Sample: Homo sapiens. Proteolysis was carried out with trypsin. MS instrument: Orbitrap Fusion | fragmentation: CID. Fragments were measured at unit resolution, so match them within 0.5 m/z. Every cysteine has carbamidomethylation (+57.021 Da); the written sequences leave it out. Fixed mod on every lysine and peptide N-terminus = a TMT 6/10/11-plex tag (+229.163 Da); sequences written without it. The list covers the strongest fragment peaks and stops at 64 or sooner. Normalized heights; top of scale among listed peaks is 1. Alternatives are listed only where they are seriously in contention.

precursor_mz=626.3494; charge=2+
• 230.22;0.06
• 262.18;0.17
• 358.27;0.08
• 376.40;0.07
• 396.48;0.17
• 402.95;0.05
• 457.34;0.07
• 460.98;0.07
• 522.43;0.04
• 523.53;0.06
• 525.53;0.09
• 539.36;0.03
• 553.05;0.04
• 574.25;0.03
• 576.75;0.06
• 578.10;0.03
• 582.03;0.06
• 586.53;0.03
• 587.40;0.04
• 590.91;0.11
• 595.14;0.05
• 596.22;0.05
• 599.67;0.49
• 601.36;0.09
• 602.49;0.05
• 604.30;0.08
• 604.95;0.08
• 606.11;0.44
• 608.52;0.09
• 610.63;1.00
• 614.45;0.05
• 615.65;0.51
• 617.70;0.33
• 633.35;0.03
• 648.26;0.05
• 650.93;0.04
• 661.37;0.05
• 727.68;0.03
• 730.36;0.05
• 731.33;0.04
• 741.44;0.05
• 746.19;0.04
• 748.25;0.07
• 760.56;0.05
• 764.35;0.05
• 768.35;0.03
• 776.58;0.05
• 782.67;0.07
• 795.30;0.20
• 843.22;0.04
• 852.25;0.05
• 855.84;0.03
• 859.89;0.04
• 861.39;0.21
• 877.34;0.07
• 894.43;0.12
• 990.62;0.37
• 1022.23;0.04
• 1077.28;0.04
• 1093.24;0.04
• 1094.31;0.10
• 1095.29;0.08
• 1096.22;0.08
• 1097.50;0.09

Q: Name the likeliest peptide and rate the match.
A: QVFGSLESR 0.99

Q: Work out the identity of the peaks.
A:
- y2 +SR, 262.18
- y6, 648.26
- y7 +F, 795.30
- y8 +V, 894.43
- b1 +Q, 358.27
- b2 +V, 457.34
- b3 +F, 604.30
- b4 +G, 661.37
- b5 +S, 748.25
- b6 +L, 861.39
- b7 +E, 990.62
- y5-NH3, 574.25
- y8-NH3, 877.34
- b3-NH3, 587.40
- b5-H2O, 730.36
- a4, 633.35
- p-H2O^2, 617.70

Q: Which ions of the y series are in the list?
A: y2, y6, y7 and y8.

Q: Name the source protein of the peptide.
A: Paraneoplastic antigen Ma2 (PNMA2, Q9UL42), residues 239 to 247.